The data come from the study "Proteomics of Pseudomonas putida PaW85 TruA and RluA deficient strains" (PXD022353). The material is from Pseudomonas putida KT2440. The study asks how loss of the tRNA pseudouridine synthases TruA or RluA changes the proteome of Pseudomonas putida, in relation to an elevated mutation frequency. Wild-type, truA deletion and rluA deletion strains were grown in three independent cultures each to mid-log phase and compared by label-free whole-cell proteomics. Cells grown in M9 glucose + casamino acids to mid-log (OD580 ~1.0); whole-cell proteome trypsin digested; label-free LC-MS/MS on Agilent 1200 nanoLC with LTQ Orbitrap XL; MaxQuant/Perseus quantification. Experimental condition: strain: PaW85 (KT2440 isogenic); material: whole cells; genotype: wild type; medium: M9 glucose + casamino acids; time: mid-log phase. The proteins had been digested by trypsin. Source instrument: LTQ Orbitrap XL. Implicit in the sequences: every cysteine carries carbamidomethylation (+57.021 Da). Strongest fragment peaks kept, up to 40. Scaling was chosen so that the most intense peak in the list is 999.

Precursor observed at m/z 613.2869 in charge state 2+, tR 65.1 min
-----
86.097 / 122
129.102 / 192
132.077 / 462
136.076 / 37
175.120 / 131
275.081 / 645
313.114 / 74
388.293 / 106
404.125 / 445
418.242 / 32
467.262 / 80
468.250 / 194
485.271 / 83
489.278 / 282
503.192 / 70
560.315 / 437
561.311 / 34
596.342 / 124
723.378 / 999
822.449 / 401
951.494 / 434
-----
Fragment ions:
y1 175.120
y4 418.242
y5 489.278
y6 560.315
y7 723.378
y8 822.449
y9 951.494
b2 275.081
b3 404.125
b4 503.192
Imm-Y 136.076
Proposed peptide: NCEVYAAAATR (0.99)
Chemical formula: C50H80N16O18S
Monoisotopic mass: 1224.5557 Da
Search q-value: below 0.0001
Source protein: Chemotaxis protein CheW (PP_1491, Q88MS7)
Protein positions: 37-47
Species: Pseudomonas putida
Observed mass: 1224.559 Da
Residues the ladder does not order: N1-C2, A8-T10